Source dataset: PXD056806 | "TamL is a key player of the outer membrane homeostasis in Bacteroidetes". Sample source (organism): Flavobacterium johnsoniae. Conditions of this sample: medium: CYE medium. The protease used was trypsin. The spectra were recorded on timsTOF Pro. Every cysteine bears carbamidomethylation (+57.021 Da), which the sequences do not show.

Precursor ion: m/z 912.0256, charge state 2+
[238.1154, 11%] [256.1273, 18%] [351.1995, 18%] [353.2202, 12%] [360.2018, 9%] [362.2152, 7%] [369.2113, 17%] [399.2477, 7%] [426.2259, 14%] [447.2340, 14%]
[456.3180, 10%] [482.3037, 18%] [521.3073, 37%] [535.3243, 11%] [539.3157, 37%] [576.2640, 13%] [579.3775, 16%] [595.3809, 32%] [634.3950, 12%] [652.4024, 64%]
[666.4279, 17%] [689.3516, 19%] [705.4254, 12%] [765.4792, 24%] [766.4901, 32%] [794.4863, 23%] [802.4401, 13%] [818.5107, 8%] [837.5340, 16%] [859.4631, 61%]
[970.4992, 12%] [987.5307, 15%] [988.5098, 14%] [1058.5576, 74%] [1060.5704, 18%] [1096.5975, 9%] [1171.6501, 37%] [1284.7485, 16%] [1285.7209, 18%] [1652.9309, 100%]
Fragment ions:
ion	m/z
int PAS	256.13
y4	360.20
int IPAS	369.21
y5	447.23
b6-H2O	521.31
b6	539.32
y6	576.26
int PASIIL	595.38
b7-H2O	634.40
b7	652.40
y7	689.35
b8	765.48
y8	802.44
b9-H2O	818.51
y9	859.46
y10-NH3	970.50
y10	987.53
y11	1058.56
y12	1171.65
y13	1284.75
y17	1652.93
Assignment: GIPASIILAQGILESGAGR
Certainty: 0.99
Mods: none
Chemical formula: C80H139N23O25
Theoretical neutral mass: 1822.0312 Da
Cleavages seen: 11 of 18
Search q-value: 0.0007
Neutral mass: 1822.037 Da
Cleavage: one end was not made by the enzyme
Residues the ladder does not order: G1-I2, P3-I6, G16-R19